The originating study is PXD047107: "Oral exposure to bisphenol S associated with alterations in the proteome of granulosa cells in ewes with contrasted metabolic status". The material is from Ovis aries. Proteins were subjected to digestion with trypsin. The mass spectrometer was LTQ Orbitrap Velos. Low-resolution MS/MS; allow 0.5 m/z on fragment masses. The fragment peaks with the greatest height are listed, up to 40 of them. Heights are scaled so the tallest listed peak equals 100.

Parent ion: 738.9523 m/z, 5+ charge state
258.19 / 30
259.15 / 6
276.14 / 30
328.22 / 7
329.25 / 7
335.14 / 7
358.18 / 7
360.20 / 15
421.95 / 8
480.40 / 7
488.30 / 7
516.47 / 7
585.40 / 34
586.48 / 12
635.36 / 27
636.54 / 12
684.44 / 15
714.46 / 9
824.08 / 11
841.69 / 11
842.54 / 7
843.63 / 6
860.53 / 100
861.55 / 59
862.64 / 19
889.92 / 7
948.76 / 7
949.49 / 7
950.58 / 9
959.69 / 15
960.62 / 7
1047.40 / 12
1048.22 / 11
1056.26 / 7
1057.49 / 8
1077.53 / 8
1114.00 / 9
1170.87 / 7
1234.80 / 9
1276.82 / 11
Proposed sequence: no peptide assigned
Measured neutral mass: 3689.725 Da